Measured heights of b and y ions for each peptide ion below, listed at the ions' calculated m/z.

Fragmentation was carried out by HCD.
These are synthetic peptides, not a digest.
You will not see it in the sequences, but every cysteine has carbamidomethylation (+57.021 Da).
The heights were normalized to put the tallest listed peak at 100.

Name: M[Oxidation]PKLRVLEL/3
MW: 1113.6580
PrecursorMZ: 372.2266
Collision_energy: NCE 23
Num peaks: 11
132.102 19 y1
245.095 1 b2
261.145 1 y2
321.691 3 b5++
371.226 3 b6++
373.190 1 b3
427.768 30 b7++
484.319 1 y8++
492.289 100 b8++
741.444 1 b6
854.528 1 b7

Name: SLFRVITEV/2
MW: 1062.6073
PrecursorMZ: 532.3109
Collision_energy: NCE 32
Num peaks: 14
118.086 51 y1
201.123 28 b2
247.129 7 y2
302.184 3 b5++
348.177 12 y3
358.726 2 b6++
409.250 3 b7++
473.771 2 b8++
504.293 27 b4
603.361 39 b5
716.445 89 b6
817.493 57 b7
863.499 83 y7
946.536 100 b8

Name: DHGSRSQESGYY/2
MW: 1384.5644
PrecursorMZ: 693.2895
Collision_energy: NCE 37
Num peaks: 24
182.081 41 y1
253.093 100 b2
310.115 10 b3
320.644 1 b6++
345.145 20 y2
384.673 10 b7++
397.147 2 b4
402.166 1 y3
449.194 20 b8++
489.198 1 y4
492.710 15 b9++
521.221 31 b10++
553.248 4 b5
602.753 3 b11++
635.776 3 y11++
640.280 3 b6
768.338 5 b7
897.381 9 b8
984.413 3 b9
989.432 1 y8
1041.434 32 b10
1076.464 3 y9
1133.486 26 y10
1204.498 3 b11

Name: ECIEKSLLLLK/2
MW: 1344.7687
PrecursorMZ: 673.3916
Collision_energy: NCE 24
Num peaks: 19
147.113 73 y1
260.197 79 y2
290.081 100 b2
373.281 27 y3
403.165 25 b3
486.365 19 y4
528.855 33 y9++
532.207 24 b4
543.797 30 b9++
600.339 6 b10++
608.870 90 y10++
686.481 62 y6
814.576 62 y7
860.418 9 b7
943.619 86 y8
973.502 37 b8
1056.703 78 y9
1086.586 74 b9
1199.670 41 b10